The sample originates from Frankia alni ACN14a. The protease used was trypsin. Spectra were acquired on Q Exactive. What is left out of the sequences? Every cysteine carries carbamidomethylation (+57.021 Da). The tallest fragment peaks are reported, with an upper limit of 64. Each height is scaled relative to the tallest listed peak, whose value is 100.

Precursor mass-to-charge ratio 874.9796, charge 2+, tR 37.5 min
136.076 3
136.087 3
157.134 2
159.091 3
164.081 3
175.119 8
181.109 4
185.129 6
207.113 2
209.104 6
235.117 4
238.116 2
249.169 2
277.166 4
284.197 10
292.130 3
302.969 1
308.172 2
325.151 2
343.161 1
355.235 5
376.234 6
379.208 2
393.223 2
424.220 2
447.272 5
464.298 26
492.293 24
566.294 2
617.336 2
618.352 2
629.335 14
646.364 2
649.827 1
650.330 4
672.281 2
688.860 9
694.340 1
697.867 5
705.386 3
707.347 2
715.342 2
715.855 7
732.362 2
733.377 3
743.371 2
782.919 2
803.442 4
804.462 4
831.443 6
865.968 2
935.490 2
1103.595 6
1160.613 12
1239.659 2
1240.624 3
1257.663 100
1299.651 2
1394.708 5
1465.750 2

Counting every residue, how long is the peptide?
Its length is 18 residues.

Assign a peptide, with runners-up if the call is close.
#1 ALVAHPGPAMVSVTGSVR (99%)

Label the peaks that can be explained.
y1+: 175.119
y6+: 618.352
y7+: 705.386
y8+: 804.462
y9+: 935.490
y11+: 1103.595
y12+: 1160.613
y13+: 1257.663
y13++: 629.335
y14+: 1394.708
y14++: 697.867
y15+: 1465.750
y15++: 733.377
y16++: 782.919
b2+: 185.129
b3+: 284.197
b4+: 355.235
b5+: 492.293
b7+: 646.364
b12++: 566.294
y13-H2O+: 1239.659
y13-NH3+: 1240.624
y14-H2O++: 688.860
a2+: 157.134
a5+: 464.298
prec-H2O++: 865.968
int AH-CO: 181.109
int AH: 209.104
int HP: 235.117
int VAH: 308.172

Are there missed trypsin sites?
There are none.